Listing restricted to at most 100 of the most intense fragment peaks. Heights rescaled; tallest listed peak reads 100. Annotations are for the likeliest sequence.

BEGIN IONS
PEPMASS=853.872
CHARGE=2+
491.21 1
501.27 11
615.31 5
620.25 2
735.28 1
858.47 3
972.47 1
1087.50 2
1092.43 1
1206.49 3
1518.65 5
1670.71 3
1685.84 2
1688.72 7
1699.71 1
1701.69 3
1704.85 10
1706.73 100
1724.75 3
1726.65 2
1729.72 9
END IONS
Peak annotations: y(4) 501.27, y(5) 615.31, y(8) 972.47, y(9) 1087.50, y(13) 1518.65, b(5) 491.21, b(6) 620.25, b(7) 735.28, b(10) 1092.43, b(11) 1206.49, prec 1706.73
Sequence: TSSTNEDEDLNPEQK, 0.90
PTMs: none; Chemical formula: C67H107N19O33; Calculated mass: 1705.7279 Da; Explained intensity: 75%; Cleavages seen: 6 of 14; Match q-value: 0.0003; Protein's organism: Mus musculus; Observed mass: 1705.729 Da; Stretches of unproven order: T1-S2, S3-N5, E8-L10, P12-K15

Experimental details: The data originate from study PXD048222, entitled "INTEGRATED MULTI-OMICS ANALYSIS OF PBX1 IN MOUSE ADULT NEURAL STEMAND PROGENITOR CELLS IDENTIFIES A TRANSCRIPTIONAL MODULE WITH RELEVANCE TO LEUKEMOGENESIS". Species: Mus musculus. Peptides were produced with trypsin as the protease. What were the spectra measured on? timsTOF Pro 2. Charge deconvolution was applied to those fragments whose charge was readable.